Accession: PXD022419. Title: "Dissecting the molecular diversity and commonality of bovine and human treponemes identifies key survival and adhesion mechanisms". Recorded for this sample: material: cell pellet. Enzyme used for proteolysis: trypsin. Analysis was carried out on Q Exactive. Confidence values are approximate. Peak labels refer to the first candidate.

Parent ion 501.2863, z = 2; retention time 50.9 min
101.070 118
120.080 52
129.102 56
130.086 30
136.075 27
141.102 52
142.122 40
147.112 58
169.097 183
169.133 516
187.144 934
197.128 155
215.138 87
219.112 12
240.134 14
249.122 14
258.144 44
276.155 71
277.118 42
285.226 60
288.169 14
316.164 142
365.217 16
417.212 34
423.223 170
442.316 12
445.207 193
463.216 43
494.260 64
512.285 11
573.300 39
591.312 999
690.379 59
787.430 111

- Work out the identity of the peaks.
  120.080 imm(F), 129.102 y(1)-H2O, 130.086 y(1)-NH3, 141.102 int PA-CO, 147.112 y(1), 169.097 int PA, 187.144 a(2), 197.128 b(2)-H2O, 215.138 b(2), 219.112 int AF, 249.122 int FE-CO, 258.144 y(2)-H2O, 276.155 y(2), 277.118 int FE, 316.164 int PAF, 365.217 int PVPA, 423.223 y(3), 445.207 int PAFE, 494.260 y(4), 512.285 int PVPAF, 573.300 y(5)-H2O, 591.312 y(5), 690.379 y(6), 787.430 y(7)

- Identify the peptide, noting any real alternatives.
  1) TLPVPAFEK | 99%

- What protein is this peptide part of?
  D-lactate dehydrogenase (HMPREF9195_01426, A0AA87NM46, Treponema medium), residues 276 to 284.